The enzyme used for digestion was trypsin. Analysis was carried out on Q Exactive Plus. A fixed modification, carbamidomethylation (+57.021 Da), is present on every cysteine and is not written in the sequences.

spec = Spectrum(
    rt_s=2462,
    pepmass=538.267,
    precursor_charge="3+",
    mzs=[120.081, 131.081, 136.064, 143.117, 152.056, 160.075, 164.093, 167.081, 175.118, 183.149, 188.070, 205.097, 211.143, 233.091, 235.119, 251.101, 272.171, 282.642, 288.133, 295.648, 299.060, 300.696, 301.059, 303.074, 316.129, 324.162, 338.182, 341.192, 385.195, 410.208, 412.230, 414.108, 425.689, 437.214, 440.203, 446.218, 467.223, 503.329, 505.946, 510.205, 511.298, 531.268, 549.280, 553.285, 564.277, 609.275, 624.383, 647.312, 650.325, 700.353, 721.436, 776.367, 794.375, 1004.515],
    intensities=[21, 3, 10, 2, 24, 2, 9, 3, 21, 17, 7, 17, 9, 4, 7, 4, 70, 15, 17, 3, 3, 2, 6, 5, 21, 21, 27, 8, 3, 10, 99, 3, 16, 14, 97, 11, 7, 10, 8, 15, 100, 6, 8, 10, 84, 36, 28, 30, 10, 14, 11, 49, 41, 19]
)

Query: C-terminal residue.
Arginine [R].

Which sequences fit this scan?
ASSPHGLGSPLVAS[Phospho]PR
Probability correct: 99%

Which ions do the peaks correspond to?
175.118 y1 +R | 272.171 y2 +P | 510.205 y4 +AS[Phospho] | 609.275 y5 +V | 410.208 y7^2 +PL | 650.325 b7 | 794.375 b9 +GS | 446.218 b10^2 +P | 1004.515 b11 +L | 341.192 y3-H3PO4 | 412.230 y4-H3PO4 | 511.298 y5-H3PO4 | 624.383 y6-H3PO4 | 721.436 y7-H3PO4 | 776.367 b9-H2O | 437.214 b10-H2O^2 | 131.081 a2 | 183.149 internal PL-CO | 211.143 internal PL | 235.119 internal PH | 549.280 internal PHGLGS

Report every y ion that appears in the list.
y1, y2, y4, y5 and y7.